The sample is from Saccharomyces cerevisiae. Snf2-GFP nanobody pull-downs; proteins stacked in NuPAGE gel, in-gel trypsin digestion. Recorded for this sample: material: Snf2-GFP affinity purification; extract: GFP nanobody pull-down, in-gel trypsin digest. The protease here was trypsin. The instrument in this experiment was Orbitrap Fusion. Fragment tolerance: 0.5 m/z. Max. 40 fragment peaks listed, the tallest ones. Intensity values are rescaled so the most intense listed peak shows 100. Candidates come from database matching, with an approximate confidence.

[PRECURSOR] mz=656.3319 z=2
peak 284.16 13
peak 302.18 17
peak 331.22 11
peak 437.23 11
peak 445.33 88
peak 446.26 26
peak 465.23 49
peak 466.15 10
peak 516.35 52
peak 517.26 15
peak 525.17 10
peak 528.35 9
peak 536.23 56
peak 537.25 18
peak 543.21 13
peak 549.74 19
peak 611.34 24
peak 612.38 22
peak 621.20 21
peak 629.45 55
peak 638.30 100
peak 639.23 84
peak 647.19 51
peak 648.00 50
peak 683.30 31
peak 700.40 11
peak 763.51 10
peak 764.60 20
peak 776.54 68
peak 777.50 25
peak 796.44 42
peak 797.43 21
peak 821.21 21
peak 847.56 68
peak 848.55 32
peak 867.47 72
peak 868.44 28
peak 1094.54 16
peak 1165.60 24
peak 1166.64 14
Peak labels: 284.16 b3-H2O, 302.18 b3, 331.22 y3, 437.23 a4, 445.33 y4, 446.26 y4 M+1, 465.23 b4, 466.15 b4 M+1, 516.35 y5, 517.26 y5 M+1, 536.23 b5, 537.25 b5 M+1, 629.45 y6, 647.19 prec-H2O²⁺, 683.30 b6, 776.54 y7, 777.50 y7 M+1, 796.44 b7, 797.43 b7 M+1, 847.56 y8, 848.55 y8 M+1, 867.47 b8, 868.44 b8 M+1, 1094.54 b10, 1165.60 b11, 1166.64 b11 M+1
Putative peptide: (fo)-ESGYAFIANLAK, probable, 90%
Calculated monoisotopic mass: 1310.6507 Da
Mass error: -1.1 ppm
Cleavages seen: 9 of 11
Protein match: Importin subunit beta-4 (KAP123, P40069)
Position in protein: 592-603
Organism: Saccharomyces cerevisiae
Measured neutral mass: 1310.649 Da